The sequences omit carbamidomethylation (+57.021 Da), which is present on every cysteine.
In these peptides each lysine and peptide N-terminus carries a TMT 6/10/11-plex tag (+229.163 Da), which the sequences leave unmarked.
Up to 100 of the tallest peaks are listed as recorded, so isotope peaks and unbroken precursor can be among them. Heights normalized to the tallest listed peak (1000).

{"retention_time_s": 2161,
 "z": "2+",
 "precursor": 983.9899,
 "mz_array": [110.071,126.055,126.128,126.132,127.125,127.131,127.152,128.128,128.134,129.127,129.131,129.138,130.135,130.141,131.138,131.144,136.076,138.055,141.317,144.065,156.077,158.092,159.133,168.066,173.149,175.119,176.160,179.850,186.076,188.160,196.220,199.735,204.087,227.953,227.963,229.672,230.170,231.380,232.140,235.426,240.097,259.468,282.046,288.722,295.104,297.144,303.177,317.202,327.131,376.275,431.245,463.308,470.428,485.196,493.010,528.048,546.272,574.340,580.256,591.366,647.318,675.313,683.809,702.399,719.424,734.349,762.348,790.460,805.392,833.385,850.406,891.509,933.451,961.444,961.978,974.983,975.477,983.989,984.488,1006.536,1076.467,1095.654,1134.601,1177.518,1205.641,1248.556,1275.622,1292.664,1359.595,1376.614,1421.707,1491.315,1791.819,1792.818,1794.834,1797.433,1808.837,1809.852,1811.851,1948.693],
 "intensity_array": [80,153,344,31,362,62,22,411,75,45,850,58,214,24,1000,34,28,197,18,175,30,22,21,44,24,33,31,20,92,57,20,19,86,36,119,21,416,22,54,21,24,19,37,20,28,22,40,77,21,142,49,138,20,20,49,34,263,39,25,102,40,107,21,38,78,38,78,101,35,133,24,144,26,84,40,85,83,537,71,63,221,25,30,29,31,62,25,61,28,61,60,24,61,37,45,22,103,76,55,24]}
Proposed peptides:
#1 SNDESAQDTAQQSK 99%
Modifications: only the fixed ones | Elemental formula: C73[13C]8H133N21[15N]2O33 | Calculated monoisotopic mass: 1965.9645 Da | Error: +0.4 ppm | Cleavages seen: 13 of 13 | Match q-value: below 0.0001 | Observed mass: 1965.965 Da
Annotated peaks: 376.275 y1 | 463.308 y2 | 591.366 y3 | 719.424 y4 | 790.460 y5 | 891.509 y6 | 1006.536 y7 | 1134.601 y8 | 1205.641 y9 | 1292.664 y10 | 1421.707 y11 | 317.202 b1 | 431.245 b2 | 546.272 b3 | 675.313 b4 | 762.348 b5 | 833.385 b6 | 961.444 b7 | 1076.467 b8 | 1177.518 b9 | 1248.556 b10 | 1376.614 b11 | 574.340 y3-NH3 | 702.399 y4-NH3 | 1359.595 b11-NH3 | 647.318 a4 | 734.349 a5 | 805.392 a6 | 933.451 a7 | 974.983 p-H2O^2 | 983.989 p^2 | 230.170 cleaved tag | 126.128 reporter ion | 126.132 reporter ion | 127.125 reporter ion | 127.131 reporter ion | 128.128 reporter ion | 128.134 reporter ion | 129.127 reporter ion | 129.131 reporter ion | 129.138 reporter ion | 130.135 reporter ion | 130.141 reporter ion | 131.138 reporter ion | 131.144 reporter ion | 975.477 p-H2O^2 13C | 984.488 p^2 13C

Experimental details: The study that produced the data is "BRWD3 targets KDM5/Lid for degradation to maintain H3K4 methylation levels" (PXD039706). Species sampled: Drosophila melanogaster. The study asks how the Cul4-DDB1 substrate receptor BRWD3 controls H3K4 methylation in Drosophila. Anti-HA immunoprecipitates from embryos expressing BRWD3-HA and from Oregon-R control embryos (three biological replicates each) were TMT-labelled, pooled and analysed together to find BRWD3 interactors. Sample conditions: material: embryos; time: 18-24 h after egg laying; extract: anti-HA immunoprecipitation; mixed conditions: BRWD3-HA IP and Oregon-R control IP, 3 replicates each. Digest: trypsin. MS instrument: Orbitrap Fusion | fragmentation: HCD.